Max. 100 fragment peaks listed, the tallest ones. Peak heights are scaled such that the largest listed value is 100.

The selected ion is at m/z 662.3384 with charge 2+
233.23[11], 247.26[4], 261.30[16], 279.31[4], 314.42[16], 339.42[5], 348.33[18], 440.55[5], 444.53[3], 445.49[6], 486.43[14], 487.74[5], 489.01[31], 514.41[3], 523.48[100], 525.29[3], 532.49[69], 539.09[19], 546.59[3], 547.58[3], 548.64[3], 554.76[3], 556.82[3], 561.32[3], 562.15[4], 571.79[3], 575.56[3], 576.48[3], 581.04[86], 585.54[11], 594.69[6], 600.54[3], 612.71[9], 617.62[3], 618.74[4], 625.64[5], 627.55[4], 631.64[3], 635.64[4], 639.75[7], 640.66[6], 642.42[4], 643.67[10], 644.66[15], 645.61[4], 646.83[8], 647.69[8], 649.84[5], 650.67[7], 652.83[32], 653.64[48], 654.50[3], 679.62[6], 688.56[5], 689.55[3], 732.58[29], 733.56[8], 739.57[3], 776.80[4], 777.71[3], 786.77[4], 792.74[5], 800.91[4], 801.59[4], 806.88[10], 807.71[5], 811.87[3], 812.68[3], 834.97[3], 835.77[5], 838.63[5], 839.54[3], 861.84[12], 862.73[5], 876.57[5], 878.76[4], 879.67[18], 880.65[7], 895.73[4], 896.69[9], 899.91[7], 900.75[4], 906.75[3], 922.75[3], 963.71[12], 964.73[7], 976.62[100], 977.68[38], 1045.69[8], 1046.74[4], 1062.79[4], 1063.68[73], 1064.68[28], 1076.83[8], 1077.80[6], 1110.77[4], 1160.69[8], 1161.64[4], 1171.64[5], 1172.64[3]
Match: YPSPFFVFGEK[+6.0201] (confident, 99%)
Modified residues: a heavy SILAC label on K11
Chemical formula: C61[13C]6H88N12O16
Mass error: -1.5 ppm
Matched intensity: 65%
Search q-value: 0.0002
From protein: ATP-dependent RNA helicase A (DHX9, Q08211)
Residues: 1038-1048
Precursor neutral mass: 1322.662 Da
Stretches of unproven order: G9-E10
Fragment assignments:
* 523.48 = y(9)-H2O 2+
* 976.62 = y(8)
* 581.04 = y(10) 2+
* 1063.68 = y(9)
* 532.49 = y(9) 2+
* 653.64 = precursor-H2O 2+
* 977.68 = y(8) isotope
* 489.01 = y(8) 2+
* 732.58 = y(6)
* 1064.68 = y(9) isotope
* 348.33 = b(3)
* 879.67 = y(7)
* 261.30 = b(2)
* 486.43 = y(4)
* 233.23 = a(2)
* 585.54 = y(5)
* 733.56 = y(6) isotope
* 1160.69 = y(10)
* 1045.69 = y(9)-H2O
* 880.65 = y(7) isotope
* 445.49 = b(4)
* 1171.64 = b(10)
* 339.42 = y(3)
* 838.63 = b(7)
* 1161.64 = y(10) isotope
* 1172.64 = b(10) isotope
* 739.57 = b(6)
* 839.54 = b(7) isotope

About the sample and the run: The biological source of the sample is Homo sapiens. The sample: strain: HCT116; material: cells; treatment: anti-FLAG immunoprecipitation (iChIP of p16INK4A locus). Protein cleavage by trypsin. Instrument: LTQ Orbitrap Velos; fragmentation: CID. Fragment masses are of low resolution, good to about 0.5 m/z.